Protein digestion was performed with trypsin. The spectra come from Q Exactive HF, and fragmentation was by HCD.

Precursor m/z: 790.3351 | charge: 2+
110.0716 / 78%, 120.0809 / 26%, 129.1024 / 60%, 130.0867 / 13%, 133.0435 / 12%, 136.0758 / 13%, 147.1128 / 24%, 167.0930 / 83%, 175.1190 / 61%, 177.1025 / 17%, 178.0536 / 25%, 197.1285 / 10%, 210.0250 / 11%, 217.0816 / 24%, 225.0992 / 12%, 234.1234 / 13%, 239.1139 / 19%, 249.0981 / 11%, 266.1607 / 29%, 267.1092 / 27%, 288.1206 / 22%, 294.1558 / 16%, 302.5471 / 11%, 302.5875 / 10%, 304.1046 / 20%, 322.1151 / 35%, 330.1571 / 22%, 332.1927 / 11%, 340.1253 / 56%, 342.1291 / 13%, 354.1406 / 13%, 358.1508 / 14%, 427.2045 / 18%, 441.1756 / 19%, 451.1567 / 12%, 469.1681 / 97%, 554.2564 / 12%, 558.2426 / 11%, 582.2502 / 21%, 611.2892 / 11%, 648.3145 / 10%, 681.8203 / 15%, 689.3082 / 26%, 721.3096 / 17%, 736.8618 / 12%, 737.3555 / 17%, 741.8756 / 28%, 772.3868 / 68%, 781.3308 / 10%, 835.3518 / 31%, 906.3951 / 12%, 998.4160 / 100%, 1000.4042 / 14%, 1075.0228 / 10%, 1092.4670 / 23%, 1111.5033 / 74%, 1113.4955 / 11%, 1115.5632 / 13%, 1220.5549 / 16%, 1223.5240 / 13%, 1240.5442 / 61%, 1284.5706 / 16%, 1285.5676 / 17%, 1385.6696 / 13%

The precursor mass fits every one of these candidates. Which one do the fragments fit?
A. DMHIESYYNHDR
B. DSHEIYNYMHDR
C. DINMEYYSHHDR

B, peptide DSHEIYNYMHDR. Matched b and y ion counts: 2 for A, 12 for B and 2 for C.

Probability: 0.99
Fragment annotation: y1 = 175.1190, y3 = 427.2045, y4 = 558.2426, y5 = 721.3096, y6 = 835.3518, y7 = 998.4160, y8 = 1111.5033, y9 = 1240.5442, y10²⁺ = 689.3082, b3 = 340.1253, b4 = 469.1681, b5 = 582.2502, y9-NH3 = 1223.5240, b3-H2O = 322.1151, b4-H2O = 451.1567, a4 = 441.1756, a5 = 554.2564, parent-H2O²⁺ = 781.3308, int. SH = 225.0992, int. HE-CO = 239.1139, int. HE-H2O = 249.0981, int. HE = 267.1092, int. SHE = 354.1406, imm H = 110.0716, imm Y = 136.0758